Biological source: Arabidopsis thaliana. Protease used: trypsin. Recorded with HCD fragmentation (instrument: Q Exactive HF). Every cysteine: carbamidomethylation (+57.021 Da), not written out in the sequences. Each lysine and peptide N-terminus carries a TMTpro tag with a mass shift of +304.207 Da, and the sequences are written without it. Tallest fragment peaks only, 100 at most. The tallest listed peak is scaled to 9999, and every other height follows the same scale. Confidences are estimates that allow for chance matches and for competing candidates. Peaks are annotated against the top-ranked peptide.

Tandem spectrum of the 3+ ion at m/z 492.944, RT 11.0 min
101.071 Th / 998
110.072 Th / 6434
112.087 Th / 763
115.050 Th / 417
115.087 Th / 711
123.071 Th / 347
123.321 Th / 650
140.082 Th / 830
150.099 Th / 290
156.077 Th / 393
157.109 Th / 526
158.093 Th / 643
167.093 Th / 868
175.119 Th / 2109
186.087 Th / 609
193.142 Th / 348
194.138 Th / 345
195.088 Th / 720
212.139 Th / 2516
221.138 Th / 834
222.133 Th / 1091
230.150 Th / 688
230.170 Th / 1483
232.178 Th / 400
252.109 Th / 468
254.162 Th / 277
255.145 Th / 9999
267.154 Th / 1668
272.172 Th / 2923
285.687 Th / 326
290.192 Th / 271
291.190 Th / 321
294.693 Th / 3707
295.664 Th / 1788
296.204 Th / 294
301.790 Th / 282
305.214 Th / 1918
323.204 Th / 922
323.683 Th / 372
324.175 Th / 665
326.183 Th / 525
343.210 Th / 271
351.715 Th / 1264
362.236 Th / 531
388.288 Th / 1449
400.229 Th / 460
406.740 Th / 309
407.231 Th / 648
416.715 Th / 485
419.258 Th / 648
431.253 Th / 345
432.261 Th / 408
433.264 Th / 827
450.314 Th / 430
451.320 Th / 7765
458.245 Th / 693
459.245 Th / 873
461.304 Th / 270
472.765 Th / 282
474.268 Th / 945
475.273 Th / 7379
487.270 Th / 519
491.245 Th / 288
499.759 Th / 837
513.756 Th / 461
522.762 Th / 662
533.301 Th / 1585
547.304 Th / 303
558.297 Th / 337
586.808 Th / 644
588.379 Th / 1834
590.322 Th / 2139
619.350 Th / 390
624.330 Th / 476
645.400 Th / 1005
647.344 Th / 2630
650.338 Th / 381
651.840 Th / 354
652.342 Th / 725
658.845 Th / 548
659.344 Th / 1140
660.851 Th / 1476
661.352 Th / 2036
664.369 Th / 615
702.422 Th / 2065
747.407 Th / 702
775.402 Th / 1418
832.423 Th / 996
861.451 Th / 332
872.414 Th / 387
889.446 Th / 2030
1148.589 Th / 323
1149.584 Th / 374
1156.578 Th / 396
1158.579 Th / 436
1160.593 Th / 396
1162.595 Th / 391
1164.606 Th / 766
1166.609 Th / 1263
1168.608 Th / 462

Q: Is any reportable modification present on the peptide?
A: None to report.

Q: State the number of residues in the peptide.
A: 11 residues in total.

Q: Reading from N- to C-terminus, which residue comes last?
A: Lysine, K.

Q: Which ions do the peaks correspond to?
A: y1 +K at 451.320, y2 +H at 588.379, y2²⁺ at 294.693, y3 +G at 645.400, y3²⁺ at 323.204, y4 +G at 702.422, y4²⁺ at 351.715, y7²⁺ +GGQ at 472.765, y10²⁺ +GGG at 558.297, b1 +G at 362.236, b2 +G at 419.258, b4 +GG at 533.301, b5 +G at 590.322, b6 +G at 647.344, b7 +Q at 775.402, b8 +G at 832.423, b9 +G at 889.446, b10²⁺ +H at 513.756, y5-NH3²⁺ at 407.231, b9-NH3 at 872.414, a6 at 619.350, a7 at 747.407, a9 at 861.451, parent-NH3³⁺ at 487.270, GGH internal at 252.109, immonium Q at 101.071, immonium H at 110.072, tag ion at 305.214

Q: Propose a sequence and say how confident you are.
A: {"GGGGGGQGGHK": "high, 99%"}

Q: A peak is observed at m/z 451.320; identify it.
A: m/z 451.320: y1, the last residue (K), charge 1+.